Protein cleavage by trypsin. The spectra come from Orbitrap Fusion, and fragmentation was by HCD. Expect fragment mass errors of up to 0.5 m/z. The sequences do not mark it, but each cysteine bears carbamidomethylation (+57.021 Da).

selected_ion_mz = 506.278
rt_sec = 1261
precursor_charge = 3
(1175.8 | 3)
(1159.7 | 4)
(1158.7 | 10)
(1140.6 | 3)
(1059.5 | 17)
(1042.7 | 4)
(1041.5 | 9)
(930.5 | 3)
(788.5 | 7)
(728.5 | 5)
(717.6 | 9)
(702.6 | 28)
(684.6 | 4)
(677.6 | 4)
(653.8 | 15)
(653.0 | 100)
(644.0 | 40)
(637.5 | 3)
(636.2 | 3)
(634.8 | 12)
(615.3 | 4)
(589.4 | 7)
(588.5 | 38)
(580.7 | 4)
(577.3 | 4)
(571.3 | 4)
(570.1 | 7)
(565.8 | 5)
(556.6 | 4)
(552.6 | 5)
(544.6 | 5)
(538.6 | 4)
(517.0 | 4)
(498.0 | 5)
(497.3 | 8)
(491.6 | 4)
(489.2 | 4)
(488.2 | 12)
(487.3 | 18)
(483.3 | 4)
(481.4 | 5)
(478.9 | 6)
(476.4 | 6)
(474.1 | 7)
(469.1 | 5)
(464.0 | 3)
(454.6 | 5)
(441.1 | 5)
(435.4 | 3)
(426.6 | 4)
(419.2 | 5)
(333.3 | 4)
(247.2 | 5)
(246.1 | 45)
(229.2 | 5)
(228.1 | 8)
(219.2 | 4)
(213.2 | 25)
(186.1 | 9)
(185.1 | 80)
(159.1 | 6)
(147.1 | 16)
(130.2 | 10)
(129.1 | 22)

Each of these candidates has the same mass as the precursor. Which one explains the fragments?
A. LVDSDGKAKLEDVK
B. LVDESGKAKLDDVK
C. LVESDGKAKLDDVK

LVESDGKAKLDDVK, choice C.

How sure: 0.99
Ion assignments: 147.1 y1, 246.1 y2, 476.4 y4, 717.6 y6, 788.5 y7, 487.3 y9 2+, 1175.8 y11, 588.5 y11 2+, 653.0 y12 2+, 702.6 y13 2+, 213.2 b2, 1041.5 b10, 129.1 y1-H2O, 228.1 y2-H2O, 1158.7 y11-NH3, 644.0 y12-H2O 2+, 185.1 a2, 1042.7 b10 isotope, 1159.7 y11-NH3 isotope